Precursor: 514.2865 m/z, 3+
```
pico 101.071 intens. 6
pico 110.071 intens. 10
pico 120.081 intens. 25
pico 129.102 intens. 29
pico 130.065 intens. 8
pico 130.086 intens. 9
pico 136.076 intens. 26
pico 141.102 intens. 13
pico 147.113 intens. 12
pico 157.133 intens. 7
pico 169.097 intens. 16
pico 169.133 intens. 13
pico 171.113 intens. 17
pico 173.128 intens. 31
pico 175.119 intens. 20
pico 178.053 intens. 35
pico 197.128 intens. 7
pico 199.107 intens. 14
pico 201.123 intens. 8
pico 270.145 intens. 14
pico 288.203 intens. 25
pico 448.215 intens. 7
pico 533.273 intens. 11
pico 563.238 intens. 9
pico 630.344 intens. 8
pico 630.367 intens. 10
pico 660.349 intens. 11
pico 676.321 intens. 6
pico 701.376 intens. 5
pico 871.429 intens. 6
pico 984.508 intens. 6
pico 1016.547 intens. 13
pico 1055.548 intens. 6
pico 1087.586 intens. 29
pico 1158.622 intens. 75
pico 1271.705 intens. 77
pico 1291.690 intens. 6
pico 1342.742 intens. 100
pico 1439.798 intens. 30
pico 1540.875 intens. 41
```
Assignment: TPALAAGLTDRGEIR (0.99)
Formula: C65H113N21O22
Monoisotopic mass: 1539.8369 Da
Share of listed intensity explained: 56%
Observed mass: 1539.838 Da
Residues the ladder does not order: G7-D10, R11-E13
Peak identities: int. PA-CO = 141.102; int. PA = 169.097; a2 = 171.113; y1 = 175.119; b2 = 199.107; b3 = 270.145; y2 = 288.203; y5 = 630.367; y9 = 1016.547; y10 = 1087.586; y11 = 1158.622; y12 = 1271.705; y13 = 1342.742; y14 = 1439.798

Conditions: The digestion used trypsin. Charge deconvolution was applied to those fragments whose charge was readable.